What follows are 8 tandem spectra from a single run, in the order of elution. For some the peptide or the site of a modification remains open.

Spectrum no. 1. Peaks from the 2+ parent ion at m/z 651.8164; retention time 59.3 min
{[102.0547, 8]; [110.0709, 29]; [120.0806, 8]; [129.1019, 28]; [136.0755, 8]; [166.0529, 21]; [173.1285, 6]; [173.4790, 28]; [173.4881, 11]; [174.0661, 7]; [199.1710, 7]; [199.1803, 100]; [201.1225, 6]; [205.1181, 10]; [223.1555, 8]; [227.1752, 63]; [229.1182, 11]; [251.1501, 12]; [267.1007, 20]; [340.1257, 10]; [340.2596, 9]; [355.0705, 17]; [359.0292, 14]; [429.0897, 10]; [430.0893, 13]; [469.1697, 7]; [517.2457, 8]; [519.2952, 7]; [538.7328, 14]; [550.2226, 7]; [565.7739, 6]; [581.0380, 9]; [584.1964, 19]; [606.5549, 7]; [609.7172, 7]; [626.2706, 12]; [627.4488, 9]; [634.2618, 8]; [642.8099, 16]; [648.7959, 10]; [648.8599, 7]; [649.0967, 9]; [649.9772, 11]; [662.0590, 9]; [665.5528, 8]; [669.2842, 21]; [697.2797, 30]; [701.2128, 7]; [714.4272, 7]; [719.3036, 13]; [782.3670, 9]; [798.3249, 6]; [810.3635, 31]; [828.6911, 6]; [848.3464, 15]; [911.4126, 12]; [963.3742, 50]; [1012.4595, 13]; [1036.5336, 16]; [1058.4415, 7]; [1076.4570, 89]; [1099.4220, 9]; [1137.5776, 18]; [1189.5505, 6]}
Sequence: LILDESDHITM[+15.9949] (99%)
Modified residues: oxidation on M11 | Calculated monoisotopic mass: 1301.6173 Da
Peaks accounted for: 102.0547 (imm. E), 110.0709 (imm. H), 166.0529 (y1), 199.1803 (a2), 201.1225 (int LD-CO), 223.1555 (int HI-CO), 227.1752 (b2), 229.1182 (int LD), 251.1501 (int HI), 267.1007 (y2), 340.1257 (int SDH), 340.2596 (b3), 469.1697 (int ESDH), 517.2457 (y4), 538.7328 (y9^2), 642.8099 (p-H2O^2), 719.3036 (y6), 848.3464 (y7), 963.3742 (y8), 1012.4595 (y9-CH4SO), 1036.5336 (b9), 1058.4415 (y9-H2O), 1076.4570 (y9), 1137.5776 (b10), 1189.5505 (y10)

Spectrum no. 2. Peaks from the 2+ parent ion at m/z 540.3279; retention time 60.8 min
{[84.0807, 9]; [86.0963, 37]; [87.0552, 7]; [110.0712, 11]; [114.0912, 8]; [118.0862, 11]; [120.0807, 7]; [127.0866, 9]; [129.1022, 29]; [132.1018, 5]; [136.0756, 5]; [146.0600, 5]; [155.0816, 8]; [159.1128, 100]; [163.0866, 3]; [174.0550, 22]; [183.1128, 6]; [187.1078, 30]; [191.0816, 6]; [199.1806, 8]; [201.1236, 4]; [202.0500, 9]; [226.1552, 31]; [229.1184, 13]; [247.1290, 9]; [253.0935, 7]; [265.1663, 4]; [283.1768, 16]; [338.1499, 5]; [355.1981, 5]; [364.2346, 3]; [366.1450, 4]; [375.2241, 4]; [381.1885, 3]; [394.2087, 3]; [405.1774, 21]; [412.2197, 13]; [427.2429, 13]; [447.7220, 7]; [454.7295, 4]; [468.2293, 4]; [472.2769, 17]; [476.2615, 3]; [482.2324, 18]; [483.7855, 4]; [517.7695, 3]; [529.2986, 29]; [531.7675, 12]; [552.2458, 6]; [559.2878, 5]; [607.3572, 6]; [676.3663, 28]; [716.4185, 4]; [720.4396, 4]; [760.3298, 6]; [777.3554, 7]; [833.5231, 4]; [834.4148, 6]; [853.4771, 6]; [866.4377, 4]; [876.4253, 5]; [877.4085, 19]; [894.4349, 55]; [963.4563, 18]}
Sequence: ILHDKIIDL (99%)
Modified residues: none | Calculated monoisotopic mass: 1078.6386 Da
Peaks accounted for: 84.0807 (imm. K-NH3), 86.0963 (imm. L/I), 110.0712 (imm. H), 114.0912 (y1-H2O), 132.1018 (y1), 199.1806 (a2), 229.1184 (y2-H2O), 247.1290 (y2), 364.2346 (b3), 427.2429 (y7^2), 483.7855 (y8^2), 607.3572 (b5), 716.4185 (y6), 720.4396 (b6), 833.5231 (b7), 853.4771 (y7)

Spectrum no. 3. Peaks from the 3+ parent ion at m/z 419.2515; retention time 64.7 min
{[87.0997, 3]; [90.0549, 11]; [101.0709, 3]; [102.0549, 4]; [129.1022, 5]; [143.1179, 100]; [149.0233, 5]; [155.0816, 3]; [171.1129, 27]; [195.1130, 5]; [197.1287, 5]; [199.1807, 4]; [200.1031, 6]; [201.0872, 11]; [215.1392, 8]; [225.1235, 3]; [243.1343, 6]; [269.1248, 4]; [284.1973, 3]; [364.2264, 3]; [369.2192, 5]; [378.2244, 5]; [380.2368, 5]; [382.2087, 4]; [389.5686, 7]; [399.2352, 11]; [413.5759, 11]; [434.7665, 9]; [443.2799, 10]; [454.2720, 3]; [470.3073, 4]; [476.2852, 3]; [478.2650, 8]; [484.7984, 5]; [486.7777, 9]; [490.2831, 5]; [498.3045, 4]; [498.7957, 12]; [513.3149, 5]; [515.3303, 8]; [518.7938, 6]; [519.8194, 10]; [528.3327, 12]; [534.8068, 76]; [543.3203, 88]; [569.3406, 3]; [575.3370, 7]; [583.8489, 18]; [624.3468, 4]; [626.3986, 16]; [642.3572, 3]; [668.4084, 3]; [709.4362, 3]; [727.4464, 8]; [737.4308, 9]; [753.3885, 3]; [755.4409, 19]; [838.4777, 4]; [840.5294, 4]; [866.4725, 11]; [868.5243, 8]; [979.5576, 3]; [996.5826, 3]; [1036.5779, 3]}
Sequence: GLLERVKELQA (99%)
Modified residues: none | Calculated monoisotopic mass: 1254.7296 Da
Peaks accounted for: 90.0549 (y1), 101.0709 (imm. Q), 102.0549 (imm. E), 143.1179 (a2), 171.1129 (b2), 200.1031 (y2-H2O), 201.0872 (y2-NH3), 215.1392 (int LE-CO), 225.1235 (int LE-H2O), 243.1343 (int LE), 284.1973 (b3), 399.2352 (int LER), 413.5759 (p-NH3^3), 454.2720 (b8-H2O^2), 478.2650 (y8-NH3^2), 486.7777 (y8^2), 498.3045 (int LERV), 513.3149 (int ERVK), 519.8194 (b9^2), 534.8068 (y9-NH3^2), 543.3203 (y9^2), 569.3406 (b5), 575.3370 (b10-NH3^2), 583.8489 (b10^2), 668.4084 (b6)

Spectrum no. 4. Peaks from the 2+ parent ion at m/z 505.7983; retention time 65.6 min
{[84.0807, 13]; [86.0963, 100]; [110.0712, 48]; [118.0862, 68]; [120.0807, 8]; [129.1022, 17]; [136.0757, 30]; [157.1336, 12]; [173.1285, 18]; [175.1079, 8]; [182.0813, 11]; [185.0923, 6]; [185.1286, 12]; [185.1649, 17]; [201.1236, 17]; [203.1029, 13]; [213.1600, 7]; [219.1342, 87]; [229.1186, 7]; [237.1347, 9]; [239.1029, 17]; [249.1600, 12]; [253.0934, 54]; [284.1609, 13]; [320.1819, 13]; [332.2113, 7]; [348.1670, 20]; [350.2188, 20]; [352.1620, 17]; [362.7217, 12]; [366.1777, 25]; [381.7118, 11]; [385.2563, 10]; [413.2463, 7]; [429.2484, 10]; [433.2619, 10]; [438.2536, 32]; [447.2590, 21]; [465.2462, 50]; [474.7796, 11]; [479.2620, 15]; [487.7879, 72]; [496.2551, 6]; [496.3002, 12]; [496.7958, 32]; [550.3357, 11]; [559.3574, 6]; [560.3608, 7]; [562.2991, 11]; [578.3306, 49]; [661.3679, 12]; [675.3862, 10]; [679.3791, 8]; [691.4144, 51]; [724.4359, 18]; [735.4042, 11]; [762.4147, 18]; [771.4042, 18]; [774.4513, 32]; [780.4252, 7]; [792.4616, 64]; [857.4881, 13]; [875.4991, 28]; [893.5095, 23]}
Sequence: IVHDLLTTV (99%)
Modified residues: none | Calculated monoisotopic mass: 1009.5808 Da
Peaks accounted for: 86.0963 (imm. L/I), 110.0712 (imm. H), 118.0862 (y1), 175.1079 (int TT-CO), 185.0923 (int TT-H2O), 185.1649 (a2), 201.1236 (y2-H2O), 203.1029 (int TT), 213.1600 (b2), 219.1342 (y2), 229.1186 (int DL), 237.1347 (int VH), 253.0934 (int HD), 320.1819 (y3), 332.2113 (b3-H2O), 350.2188 (b3), 352.1620 (int VHD), 366.1777 (int HDL), 433.2619 (y4), 438.2536 (b8-H2O^2), 447.2590 (b8^2), 465.2462 (b4), 479.2620 (int HDLL), 496.7958 (p-H2O^2), 550.3357 (a5), 578.3306 (b5), 691.4144 (b6), 774.4513 (b7-H2O), 780.4252 (y7-H2O), 792.4616 (b7), 875.4991 (b8-H2O), 893.5095 (b8)

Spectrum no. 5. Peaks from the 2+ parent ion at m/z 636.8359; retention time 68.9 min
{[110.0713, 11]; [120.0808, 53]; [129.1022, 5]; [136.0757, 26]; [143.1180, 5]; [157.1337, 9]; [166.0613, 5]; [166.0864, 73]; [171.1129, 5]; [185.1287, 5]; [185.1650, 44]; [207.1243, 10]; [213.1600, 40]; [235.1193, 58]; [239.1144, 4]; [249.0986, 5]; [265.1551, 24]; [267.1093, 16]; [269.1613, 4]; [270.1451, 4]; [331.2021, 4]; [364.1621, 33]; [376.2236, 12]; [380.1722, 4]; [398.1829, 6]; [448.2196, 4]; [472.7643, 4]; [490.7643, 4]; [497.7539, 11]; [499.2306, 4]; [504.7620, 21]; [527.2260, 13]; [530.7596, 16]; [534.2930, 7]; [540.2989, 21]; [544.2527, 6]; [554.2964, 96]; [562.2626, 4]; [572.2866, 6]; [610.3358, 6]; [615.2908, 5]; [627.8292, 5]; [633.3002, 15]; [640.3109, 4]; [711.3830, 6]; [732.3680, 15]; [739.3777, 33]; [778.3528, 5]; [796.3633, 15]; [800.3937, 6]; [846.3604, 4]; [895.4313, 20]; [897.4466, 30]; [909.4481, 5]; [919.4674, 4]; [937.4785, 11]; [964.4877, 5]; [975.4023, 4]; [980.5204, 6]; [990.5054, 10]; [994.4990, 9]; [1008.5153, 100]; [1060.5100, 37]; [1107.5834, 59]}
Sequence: VLYPHEPTAVF (99%)
Modified residues: none | Calculated monoisotopic mass: 1271.6550 Da
Peaks accounted for: 110.0713 (imm. H), 120.0808 (imm. F), 136.0757 (imm. Y), 143.1180 (int AV-CO), 166.0864 (y1), 171.1129 (int AV), 185.1650 (a2), 207.1243 (int PH-CO), 213.1600 (b2), 235.1193 (int PH), 239.1144 (int HE-CO), 249.0986 (int HE-H2O), 265.1551 (y2), 267.1093 (int HE), 270.1451 (int PTA), 364.1621 (int PHE), 376.2236 (b3), 398.1829 (int YPH), 504.7620 (b9^2), 527.2260 (int YPHE), 530.7596 (y9^2), 534.2930 (y5), 554.2964 (b10^2), 562.2626 (int PHEPT), 610.3358 (b5), 627.8292 (p-H2O^2), 633.3002 (int PHEPTA), 711.3830 (a6), 739.3777 (b6), 800.3937 (y7), 897.4466 (y8), 919.4674 (b8-H2O), 937.4785 (b8), 980.5204 (a9), 990.5054 (b9-H2O), 1008.5153 (b9), 1060.5100 (y9), 1107.5834 (b10)

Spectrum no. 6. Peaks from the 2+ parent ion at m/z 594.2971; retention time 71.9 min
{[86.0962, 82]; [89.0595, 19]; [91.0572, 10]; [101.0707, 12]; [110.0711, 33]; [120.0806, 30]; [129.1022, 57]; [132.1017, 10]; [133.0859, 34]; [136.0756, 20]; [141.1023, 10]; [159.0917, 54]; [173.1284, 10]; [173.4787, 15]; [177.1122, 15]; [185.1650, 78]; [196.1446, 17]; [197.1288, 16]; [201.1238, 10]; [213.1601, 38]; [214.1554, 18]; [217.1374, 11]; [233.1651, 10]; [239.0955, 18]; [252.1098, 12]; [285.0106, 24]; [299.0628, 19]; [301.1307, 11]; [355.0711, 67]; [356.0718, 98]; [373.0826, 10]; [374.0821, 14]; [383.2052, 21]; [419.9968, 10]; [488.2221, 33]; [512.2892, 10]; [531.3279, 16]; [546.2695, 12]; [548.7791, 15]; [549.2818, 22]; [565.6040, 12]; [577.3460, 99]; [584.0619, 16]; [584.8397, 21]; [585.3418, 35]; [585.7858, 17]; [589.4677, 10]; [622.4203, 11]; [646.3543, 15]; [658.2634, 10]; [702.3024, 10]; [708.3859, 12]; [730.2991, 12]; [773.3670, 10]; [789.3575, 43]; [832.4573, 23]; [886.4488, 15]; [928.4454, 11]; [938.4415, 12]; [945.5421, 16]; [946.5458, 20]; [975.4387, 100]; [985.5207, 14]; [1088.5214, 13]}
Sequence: VLWDQYHNL (99%)
Modified residues: none | Calculated monoisotopic mass: 1186.5771 Da
Peaks accounted for: 86.0962 (imm. L/I), 101.0707 (imm. Q), 110.0711 (imm. H), 132.1017 (y1), 136.0756 (imm. Y), 159.0917 (imm. W), 185.1650 (a2), 213.1601 (b2), 383.2052 (y3), 488.2221 (y7^2), 546.2695 (y4), 585.7858 (p-NH3^2), 789.3575 (y6), 975.4387 (y7), 1088.5214 (y8)

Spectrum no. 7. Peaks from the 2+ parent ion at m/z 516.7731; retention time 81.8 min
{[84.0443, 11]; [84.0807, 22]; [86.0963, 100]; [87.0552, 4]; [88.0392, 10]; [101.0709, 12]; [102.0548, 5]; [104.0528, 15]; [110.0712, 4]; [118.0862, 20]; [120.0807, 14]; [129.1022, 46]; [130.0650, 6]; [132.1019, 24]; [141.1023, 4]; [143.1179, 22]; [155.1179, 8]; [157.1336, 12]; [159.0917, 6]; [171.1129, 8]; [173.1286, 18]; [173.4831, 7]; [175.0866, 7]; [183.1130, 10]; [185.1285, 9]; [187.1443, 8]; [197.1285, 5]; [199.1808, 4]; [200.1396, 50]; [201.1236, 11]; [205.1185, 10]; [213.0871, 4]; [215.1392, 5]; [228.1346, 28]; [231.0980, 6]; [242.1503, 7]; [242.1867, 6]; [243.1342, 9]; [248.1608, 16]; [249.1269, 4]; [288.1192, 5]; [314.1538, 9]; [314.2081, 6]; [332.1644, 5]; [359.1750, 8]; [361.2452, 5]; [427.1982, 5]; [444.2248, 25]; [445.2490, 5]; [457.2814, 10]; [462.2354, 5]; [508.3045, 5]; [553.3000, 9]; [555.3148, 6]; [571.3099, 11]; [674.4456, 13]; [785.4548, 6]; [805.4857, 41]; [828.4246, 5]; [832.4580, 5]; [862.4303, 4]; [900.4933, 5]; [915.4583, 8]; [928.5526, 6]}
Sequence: ALVQWTESV (50%); else something unlisted (50%)
Peaks accounted for: 84.0443 (imm. E-H2O), 86.0963 (imm. L/I), 101.0709 (imm. Q), 102.0548 (imm. E), 118.0862 (y1), 157.1336 (a2), 159.0917 (imm. W), 185.1285 (b2), 205.1185 (y2), 828.4246 (b7), 915.4583 (b8)
Further peaks fit a co-eluting peptide: NLMSIIIKT, charge 2, m/z 516.81; its peaks: 228.1346 (b2), 248.1608 (y2), 359.1750 (b3), 361.2452 (y3), 674.4456 (y6), 785.4548 (b7), 805.4857 (y7)

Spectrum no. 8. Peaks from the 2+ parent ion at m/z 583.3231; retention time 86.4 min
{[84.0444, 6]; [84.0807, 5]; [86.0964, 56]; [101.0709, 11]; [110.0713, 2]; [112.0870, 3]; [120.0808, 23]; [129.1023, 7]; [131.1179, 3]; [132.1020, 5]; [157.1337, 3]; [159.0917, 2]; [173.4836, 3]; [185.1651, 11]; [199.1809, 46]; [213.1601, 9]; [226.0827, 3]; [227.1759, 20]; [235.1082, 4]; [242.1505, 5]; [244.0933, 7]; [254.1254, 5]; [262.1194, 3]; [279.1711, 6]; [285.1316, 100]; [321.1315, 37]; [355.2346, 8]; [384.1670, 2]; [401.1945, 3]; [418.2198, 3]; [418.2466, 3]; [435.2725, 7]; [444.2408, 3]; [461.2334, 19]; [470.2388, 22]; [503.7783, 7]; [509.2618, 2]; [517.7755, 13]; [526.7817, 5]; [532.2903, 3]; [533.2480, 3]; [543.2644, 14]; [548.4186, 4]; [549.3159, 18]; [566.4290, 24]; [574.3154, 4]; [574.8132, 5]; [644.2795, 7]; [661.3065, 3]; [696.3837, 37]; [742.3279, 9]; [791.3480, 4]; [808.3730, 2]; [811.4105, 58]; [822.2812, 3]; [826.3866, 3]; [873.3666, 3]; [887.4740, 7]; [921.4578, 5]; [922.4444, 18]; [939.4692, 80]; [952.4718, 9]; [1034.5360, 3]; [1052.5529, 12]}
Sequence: LLQDFNRFL (99%)
Modified residues: none | Calculated monoisotopic mass: 1164.6291 Da
Peaks accounted for: 84.0444 (imm. Q-NH3), 86.0964 (imm. L/I), 101.0709 (imm. Q), 112.0870 (imm. R-NH3), 120.0808 (imm. F), 132.1020 (y1), 199.1809 (a2), 227.1759 (b2), 242.1505 (int LQ), 244.0933 (int QD), 262.1194 (int FN), 279.1711 (y2), 355.2346 (b3), 418.2198 (int FNR), 418.2466 (y3-NH3), 435.2725 (y3), 444.2408 (b7^2), 461.2334 (y7-H2O^2), 470.2388 (y7^2), 509.2618 (b8-NH3^2), 517.7755 (b8^2), 526.7817 (y8^2), 532.2903 (y4-NH3), 533.2480 (int DFNR), 549.3159 (y4), 574.3154 (p-H2O^2), 574.8132 (p-NH3^2), 696.3837 (y5), 811.4105 (y6), 887.4740 (b7), 921.4578 (y7-H2O), 922.4444 (y7-NH3), 939.4692 (y7), 1034.5360 (b8), 1052.5529 (y8)

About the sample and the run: Organism: Homo sapiens. Sample conditions: run type: fraction series; strain: SK-N-MC expressing HLA-A*02:01; material: cells; health: Ewing sarcoma; treatment: interferon gamma; dose: 100 IU/mL; time: 24 h; extract: HLA class I peptides (bb7.2 immunoprecipitation); fraction: 3. The peptides under study were measured in the absence of a protease digestion step. Fragmentation was carried out by HCD, with Orbitrap Fusion as the instrument.